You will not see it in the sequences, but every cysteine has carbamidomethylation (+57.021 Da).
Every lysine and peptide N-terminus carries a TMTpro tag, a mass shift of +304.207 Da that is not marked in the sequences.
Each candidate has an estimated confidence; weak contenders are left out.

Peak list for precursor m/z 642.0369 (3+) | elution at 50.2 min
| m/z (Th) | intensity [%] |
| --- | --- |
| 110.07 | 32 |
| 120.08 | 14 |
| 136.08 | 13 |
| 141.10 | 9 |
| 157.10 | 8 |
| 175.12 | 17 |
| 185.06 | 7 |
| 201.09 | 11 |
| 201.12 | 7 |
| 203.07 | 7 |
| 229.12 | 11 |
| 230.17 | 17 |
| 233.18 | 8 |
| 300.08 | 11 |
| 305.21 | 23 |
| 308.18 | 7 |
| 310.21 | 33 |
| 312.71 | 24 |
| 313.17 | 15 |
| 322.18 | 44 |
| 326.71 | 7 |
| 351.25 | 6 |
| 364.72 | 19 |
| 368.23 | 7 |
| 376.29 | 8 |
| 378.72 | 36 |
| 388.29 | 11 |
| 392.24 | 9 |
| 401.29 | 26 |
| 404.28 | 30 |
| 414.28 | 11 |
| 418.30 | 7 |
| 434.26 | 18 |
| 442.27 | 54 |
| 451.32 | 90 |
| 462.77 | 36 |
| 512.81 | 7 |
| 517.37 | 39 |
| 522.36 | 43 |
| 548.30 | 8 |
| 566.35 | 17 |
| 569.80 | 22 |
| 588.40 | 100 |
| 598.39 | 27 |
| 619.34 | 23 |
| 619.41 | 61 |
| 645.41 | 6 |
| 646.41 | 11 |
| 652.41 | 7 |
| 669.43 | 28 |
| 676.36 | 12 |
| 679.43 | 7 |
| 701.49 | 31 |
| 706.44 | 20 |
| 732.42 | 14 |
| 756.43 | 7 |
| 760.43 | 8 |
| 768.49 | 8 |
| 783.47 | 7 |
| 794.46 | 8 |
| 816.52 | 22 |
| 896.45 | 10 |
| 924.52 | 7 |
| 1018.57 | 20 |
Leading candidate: HPLTGGGMTVAFK, 95%
Modified residues: only the fixed ones
Precursor error: -0.4 ppm
Explained intensity: 33%
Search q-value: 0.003
Source protein: Squalene monooxygenase (SQLE, Q14534)
Position in protein: 414-426
Observed mass: 1923.089 Da
Order taken from the database: P2-L3, T4-G6, M8-T9
Peak annotations: 110.07 (immonium H); 120.08 (immonium F); 305.21 (intact tag); 326.71 (b3++); 368.23 (b4-H2O++); 414.28 (a1); 434.26 (b6++); 442.27 (b1); 451.32 (y1); 462.77 (b7++); 569.80 (b9-H2O++); 598.39 (y2); 619.34 (b10-H2O++); 652.41 (b3); 669.43 (y3); 768.49 (y4); 924.52 (b7)
Probably mixed in: VIAIDSDAESPAK (3+, m/z 642.03): 517.37 (b2); 522.36 (y2); 588.40 (b3); 619.41 (y3); 701.49 (b4); 706.44 (y4); 816.52 (b5); 1018.57 (b7)

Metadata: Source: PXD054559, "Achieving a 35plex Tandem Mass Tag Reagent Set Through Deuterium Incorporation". Sampled organism(s): Homo sapiens. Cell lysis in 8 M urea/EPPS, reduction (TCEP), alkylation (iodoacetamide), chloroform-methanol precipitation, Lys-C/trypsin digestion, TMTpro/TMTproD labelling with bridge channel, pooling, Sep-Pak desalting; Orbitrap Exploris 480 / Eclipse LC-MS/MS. Conditions of this sample: material: cells. Enzyme used for proteolysis: trypsin. Fragmentation = HCD.